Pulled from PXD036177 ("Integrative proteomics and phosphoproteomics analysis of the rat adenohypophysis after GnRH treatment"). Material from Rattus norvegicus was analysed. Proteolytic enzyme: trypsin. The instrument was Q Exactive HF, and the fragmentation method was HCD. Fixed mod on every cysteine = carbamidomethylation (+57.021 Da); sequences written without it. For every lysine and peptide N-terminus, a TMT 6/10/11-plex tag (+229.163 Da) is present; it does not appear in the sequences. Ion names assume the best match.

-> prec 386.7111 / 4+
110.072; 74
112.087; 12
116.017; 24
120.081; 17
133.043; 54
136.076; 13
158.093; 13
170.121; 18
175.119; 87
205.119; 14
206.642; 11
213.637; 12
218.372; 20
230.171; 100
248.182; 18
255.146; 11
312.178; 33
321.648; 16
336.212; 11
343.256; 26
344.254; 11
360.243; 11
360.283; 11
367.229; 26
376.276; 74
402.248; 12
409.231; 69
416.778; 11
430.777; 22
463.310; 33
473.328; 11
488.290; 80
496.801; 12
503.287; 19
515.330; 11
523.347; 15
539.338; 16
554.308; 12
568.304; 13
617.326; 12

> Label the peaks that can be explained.
ion	m/z
y1+ +R	175.12
y2+ +H	312.18
y3+ +P	409.23
y3++	205.12
b1+ +I	343.26
b2+ +C	503.29
b3++ +K	430.78
b4++ +D	488.29
b5++ +C	568.30
y1-NH3+	158.09
Imm-H	110.07
Imm-R-NH3	112.09
Imm-C(cam)	133.04
intact tag	230.17

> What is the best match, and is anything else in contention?
ICKDCPHR (confidence 0.99)

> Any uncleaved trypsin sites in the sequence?
Missed cleavages: 1; C-terminal to K3.

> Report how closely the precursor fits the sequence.
Theory gives m/z 386.7114; the error is then -0.8 ppm.

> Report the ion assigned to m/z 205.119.
That peak, m/z 205.119, is y3++: the last 3 residues (PHR), charge 2+.

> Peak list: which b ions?
b1, b2, b3, b4 and b5.